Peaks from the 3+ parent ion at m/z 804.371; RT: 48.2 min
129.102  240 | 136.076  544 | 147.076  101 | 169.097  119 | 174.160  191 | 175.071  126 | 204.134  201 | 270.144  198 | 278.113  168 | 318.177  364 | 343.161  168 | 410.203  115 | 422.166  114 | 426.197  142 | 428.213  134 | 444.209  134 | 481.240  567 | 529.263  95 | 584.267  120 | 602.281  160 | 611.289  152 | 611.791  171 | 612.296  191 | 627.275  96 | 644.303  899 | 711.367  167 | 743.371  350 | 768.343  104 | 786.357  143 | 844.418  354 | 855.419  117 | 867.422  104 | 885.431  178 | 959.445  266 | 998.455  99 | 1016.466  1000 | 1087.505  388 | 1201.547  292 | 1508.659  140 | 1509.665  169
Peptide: SSPATSATTVGSYNAGDTVYYNGK
Confidence in the match: 99%
Modifications: none; Molecular formula: C103H155N27O40; Monoisotopic mass: 2410.0925 Da; Share of listed intensity explained: 86%; Residues whose order the peaks leave open: P3-A4, S6-A7, T8-V10, G11-Y13, G23-K24
Ions assigned:
129.102  240 <y_1-H2O> | 136.076  544 <imm(Y)> | 147.076  101 <a_2> | 169.097  119 <PA internal> | 174.160  191 <unassigned> | 175.071  126 <b_2> | 204.134  201 <y_2> | 270.144  198 <PAT internal> | 278.113  168 <YN internal> | 318.177  364 <y_3> | 343.161  168 <b_4> | 410.203  115 <unassigned> | 422.166  114 <GSYN internal> | 426.197  142 <b_5-H2O> | 428.213  134 <PATSA internal> | 444.209  134 <b_5> | 481.240  567 <y_4> | 529.263  95 <PATSAT internal> | 584.267  120 <b_7-H2O> | 602.281  160 <b_7> | 611.289  152 <unassigned> | 611.791  171 <unassigned> | 612.296  191 <unassigned> | 627.275  96 <y_5-NH3> | 644.303  899 <y_5> | 711.367  167 <unassigned> | 743.371  350 <y_6> | 768.343  104 <unassigned> | 786.357  143 <b_9-H2O> | 844.418  354 <y_7> | 855.419  117 <unassigned> | 867.422  104 <unassigned> | 885.431  178 <b_10-H2O> | 959.445  266 <y_8> | 998.455  99 <y_9-H2O> | 1016.466  1000 <y_9> | 1087.505  388 <y_10> | 1201.547  292 <y_11> | 1508.659  140 <y_14> | 1509.665  169 <y_14 iso1>

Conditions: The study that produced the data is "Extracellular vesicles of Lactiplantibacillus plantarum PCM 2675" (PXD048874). Conditions of this sample: organism: Lactiplantibacillus plantarum; strain: PCM 2675; material: extracellular vesicles; medium: MRS agar. Enzyme used for proteolysis: trypsin. Instrument: Q Exactive HF.